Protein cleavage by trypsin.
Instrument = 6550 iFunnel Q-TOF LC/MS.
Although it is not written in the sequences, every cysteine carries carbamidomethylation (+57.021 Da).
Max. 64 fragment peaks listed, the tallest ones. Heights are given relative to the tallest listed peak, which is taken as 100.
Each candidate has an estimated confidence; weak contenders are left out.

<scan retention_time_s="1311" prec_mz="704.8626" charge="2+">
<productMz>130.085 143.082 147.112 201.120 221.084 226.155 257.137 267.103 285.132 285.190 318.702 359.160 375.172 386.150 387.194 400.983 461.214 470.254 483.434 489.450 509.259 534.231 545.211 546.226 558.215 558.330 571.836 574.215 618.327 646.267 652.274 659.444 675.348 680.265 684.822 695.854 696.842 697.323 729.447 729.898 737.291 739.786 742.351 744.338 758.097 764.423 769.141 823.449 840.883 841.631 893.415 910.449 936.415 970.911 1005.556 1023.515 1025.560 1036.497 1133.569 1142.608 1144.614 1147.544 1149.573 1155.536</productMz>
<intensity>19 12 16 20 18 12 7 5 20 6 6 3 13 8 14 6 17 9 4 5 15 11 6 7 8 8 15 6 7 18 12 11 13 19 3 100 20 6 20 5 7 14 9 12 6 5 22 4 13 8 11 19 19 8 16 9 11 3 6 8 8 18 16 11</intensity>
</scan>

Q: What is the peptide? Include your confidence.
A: EHHFEGIALVEK
Confidence: 99%
Competing matches: -

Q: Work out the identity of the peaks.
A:
| m/z | ion |
|---|---|
| 147.112 | y1 |
| 729.447 | y7 |
| 1005.556 | y9 |
| 1142.608 | y10 |
| 267.103 | b2 |
| 680.265 | b5 |
| 737.291 | b6 |
| 461.214 | b8²⁺ |
| 1133.569 | b10 |
| 130.085 | y1-NH3 |
| 386.150 | b3-H2O |
| 695.854 | precursor-H2O²⁺ |

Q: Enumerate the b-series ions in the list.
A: b2, b5, b6, b8 and b10.